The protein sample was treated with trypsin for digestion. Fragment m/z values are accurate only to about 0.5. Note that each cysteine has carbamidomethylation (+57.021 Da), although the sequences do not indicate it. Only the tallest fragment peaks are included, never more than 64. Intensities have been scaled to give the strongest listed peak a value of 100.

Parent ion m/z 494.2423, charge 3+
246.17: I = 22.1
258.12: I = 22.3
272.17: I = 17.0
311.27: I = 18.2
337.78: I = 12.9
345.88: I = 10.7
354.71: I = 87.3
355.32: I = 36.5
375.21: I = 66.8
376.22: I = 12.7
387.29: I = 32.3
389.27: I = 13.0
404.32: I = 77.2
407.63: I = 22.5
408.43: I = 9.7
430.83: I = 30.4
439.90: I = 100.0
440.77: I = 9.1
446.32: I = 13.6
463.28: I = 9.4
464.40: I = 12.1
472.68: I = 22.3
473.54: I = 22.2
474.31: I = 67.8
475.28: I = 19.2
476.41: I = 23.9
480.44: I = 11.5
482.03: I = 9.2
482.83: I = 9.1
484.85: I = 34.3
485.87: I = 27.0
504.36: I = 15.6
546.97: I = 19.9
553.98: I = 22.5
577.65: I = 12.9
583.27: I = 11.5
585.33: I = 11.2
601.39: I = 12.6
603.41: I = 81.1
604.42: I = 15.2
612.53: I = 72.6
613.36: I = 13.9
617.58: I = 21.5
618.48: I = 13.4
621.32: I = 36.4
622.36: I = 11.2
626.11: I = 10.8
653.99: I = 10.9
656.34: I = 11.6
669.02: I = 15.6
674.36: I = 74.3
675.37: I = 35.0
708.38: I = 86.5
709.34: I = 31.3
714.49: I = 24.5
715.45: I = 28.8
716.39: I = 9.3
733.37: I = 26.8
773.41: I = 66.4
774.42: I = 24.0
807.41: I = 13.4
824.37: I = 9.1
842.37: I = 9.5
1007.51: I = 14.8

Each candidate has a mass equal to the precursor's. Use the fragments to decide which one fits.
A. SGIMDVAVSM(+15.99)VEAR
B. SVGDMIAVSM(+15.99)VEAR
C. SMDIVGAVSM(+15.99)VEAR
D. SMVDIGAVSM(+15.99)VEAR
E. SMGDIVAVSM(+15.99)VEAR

Answer: A
A count of matched b and y ions gives 20 for A, 14 for B, 14 for C, 14 for D and 15 for E.

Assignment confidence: very high, 99%
Matched peaks:
- y2, 246.17
- b3, 258.12
- y5^2+, 311.27
- b7^2+, 337.78
- y6^2+, 354.71
- y3, 375.21
- y3 13C, 376.22
- b8^2+, 387.29
- b4, 389.27
- y7^2+, 404.32
- b9^2+, 430.83
- y8^2+, 439.90
- y4, 474.31
- y4 13C, 475.28
- b10^2+ or b5, 504.36
- y10^2+, 546.97
- b11^2+, 553.98
- b6-H2O, 585.33
- b6, 603.41
- b6 13C, 604.42
- y11^2+, 612.53
- y5, 621.32
- y5 13C, 622.36
- b13^2+, 653.99
- b7-H2O, 656.34
- y12^2+, 669.02
- b7, 674.36
- b7 13C, 675.37
- y6, 708.38
- y6 13C, 709.34
- b8, 773.41
- b8 13C, 774.42
- y7, 807.41
- b10, 1007.51